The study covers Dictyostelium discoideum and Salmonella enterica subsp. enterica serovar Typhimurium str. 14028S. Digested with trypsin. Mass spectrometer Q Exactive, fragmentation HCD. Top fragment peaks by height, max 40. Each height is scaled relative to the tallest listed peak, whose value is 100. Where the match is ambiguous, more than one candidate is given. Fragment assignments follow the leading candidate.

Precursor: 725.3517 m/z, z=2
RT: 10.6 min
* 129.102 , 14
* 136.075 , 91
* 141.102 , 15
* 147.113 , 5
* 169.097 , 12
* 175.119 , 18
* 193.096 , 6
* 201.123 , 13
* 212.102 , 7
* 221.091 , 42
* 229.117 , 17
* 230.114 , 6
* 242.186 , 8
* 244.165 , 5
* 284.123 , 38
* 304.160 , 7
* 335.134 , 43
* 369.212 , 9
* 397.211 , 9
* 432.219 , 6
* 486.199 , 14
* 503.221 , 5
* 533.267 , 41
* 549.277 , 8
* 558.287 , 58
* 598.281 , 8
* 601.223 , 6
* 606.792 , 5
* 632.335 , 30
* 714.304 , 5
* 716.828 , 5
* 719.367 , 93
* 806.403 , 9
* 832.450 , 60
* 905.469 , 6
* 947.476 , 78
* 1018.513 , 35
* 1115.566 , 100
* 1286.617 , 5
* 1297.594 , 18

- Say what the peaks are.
  175.12 y1 +R | 304.16 y2 +E | 432.22 y3 +Q | 533.27 y4 +T | 632.34 y5 +V | 719.37 y6 +S | 832.45 y7 +L | 947.48 y8 +D | 1018.51 y9 +A | 1115.57 y10 +P | 558.29 y10++ | 221.09 b2 +YG | 335.13 b3 +N | 503.22 b5 +PA | 549.28 y10-H2O++ | 606.79 y11-NH3++ | 486.20 b5-NH3 | 601.22 b6-NH3 | 714.30 b7-NH3 | 193.10 a2 | 141.10 int(PA-CO) | 169.10 int(PA) | 201.12 int(LS) | 212.10 int(NP) | 229.12 int(DL) | 230.11 int(TQ) | 284.12 int(PAD) | 136.08 Imm-Y

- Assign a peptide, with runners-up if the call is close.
  YGNPADLSVTQER - almost certain